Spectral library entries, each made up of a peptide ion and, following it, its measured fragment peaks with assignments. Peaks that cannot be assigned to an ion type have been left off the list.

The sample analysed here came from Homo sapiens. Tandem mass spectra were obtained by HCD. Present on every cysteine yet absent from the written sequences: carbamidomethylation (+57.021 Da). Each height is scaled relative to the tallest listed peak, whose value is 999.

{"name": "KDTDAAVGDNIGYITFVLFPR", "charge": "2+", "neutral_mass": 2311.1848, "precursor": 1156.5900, "masses": [175.119, 226.119, 227.103, 228.135, 242.150, 244.130, 272.172, 460.204, 513.229, 602.276, 701.346, 879.523, 1212.697, 1439.813, 1554.823, 1611.860, 1710.921, 1781.982], "heights": [153, 104, 198, 78, 117, 415, 228, 129, 159, 222, 470, 141, 869, 453, 149, 999, 584, 173], "assignment": ["y1", "b2-H2O", "b2-NH3", "internal NI", "internal AAV", "b2", "y2", "b4", "b5-H2O", "b6", "b7", "y7", "y10", "y12", "y13", "y14", "y15", "y16"]}
Confidence in the match: highly likely, 90%